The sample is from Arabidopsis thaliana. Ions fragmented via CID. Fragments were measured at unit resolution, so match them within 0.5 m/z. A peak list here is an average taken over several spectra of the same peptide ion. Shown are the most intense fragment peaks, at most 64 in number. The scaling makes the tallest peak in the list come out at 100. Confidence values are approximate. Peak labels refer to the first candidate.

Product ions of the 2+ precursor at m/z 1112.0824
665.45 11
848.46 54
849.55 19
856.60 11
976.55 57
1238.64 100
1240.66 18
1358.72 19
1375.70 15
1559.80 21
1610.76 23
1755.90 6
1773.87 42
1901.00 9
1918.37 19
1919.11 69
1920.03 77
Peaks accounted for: 848.46 = b5+; 849.55 = b5+ isotope; 856.60 = y4+; 976.55 = b6+; 1238.64 = b8+; 1358.72 = y8-NH3+; 1375.70 = y8+; 1559.80 = y10+; 1755.90 = b12-NH3+
Best hit: (+304.21)-C(+57.02)AQLAQFDEELYK(+304.21)
ID confidence: good, 90%
Modified residues: an iTRAQ 8-plex tag on the N-terminus, carbamidomethylation on C1 and an iTRAQ 8-plex tag on K13 | Elemental formula: C85[13C]14H155N23[15N]2O30S | Calculated monoisotopic mass: 2222.1503 Da | Bond coverage: 5 of 12 | Protein's organism: Arabidopsis thaliana | Residues whose order the peaks leave open: C1-Q3, L4-A5, F7-D8, E10-K13